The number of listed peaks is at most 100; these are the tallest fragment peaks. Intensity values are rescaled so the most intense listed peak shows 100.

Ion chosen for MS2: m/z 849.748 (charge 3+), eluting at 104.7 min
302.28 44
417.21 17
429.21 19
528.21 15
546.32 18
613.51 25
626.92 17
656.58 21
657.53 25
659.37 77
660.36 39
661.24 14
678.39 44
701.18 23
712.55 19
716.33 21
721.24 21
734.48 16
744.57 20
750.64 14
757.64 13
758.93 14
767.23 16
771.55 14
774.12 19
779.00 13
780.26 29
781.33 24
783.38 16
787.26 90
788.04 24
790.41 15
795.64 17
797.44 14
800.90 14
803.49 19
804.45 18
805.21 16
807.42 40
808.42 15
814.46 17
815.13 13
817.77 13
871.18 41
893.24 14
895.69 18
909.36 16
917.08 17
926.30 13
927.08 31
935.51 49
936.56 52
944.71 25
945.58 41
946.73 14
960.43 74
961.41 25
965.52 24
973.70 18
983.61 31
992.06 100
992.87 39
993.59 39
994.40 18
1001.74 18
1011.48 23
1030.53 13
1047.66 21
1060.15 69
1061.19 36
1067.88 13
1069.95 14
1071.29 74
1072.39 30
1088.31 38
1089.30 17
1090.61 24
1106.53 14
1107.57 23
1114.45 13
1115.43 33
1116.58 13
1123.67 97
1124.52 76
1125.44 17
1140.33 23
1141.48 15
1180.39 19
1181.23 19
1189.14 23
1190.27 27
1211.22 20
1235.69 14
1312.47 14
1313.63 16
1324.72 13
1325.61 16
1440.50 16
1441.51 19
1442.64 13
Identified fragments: y2+ (302.28), y3+ (417.21), y4+ (546.32), y5+ (659.37), y8+ (960.43), y9+ (1088.31), y10++ (613.51), y14++ (871.18), y15++ (935.51), y16++ (992.06), y17++ (1060.15), y19++ (1189.14), b4+ (429.21), b6+ (678.39), b7+ (807.42), b8+ (993.59), b9+ (1106.53), b10+ (1235.69), b17++ (1001.74), b19++ (1123.67), y4-H2O+ (528.21), b7-NH3+ (790.41), a8+ (965.52), y5+ iso1 (660.36), b7+ iso1 (808.42), y8+ iso1 (961.41), b8+ iso1 (994.40), y9+ iso1 (1089.30)
Assignment: AVEEK[+8.0142]IEWLESHQDADIEDFK[+8.0142], probability 99%
Mods: a heavy SILAC label on K5 and a heavy SILAC label on K21
Molecular formula: C100[13C]12H167N23[15N]4O40
Calculated monoisotopic mass: 2546.2148 Da
Backbone bonds with an ion: 15 of 20
Protein match: Endoplasmic reticulum chaperone BiP (HSPA5, P11021)
Position in protein: 597-617
Precursor neutral mass: 2546.222 Da
Stretches of unproven order: A1-V2, D14-D16, F20-K21

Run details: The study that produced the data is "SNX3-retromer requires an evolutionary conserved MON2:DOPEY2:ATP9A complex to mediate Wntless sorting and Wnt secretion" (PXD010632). Species: Homo sapiens. Experimental condition: strain: RPE-1; material: cell lysate; extract: GFP nanotrap immunoprecipitation; silac channels: GFP (light), GFP-SNX3 (medium), GFP-SNX12 (heavy). For digestion, trypsin was used. The mass spectrometer used was LTQ Orbitrap Velos, with CID as the fragmentation method. Fragment masses are of low resolution, good to about 0.5 m/z.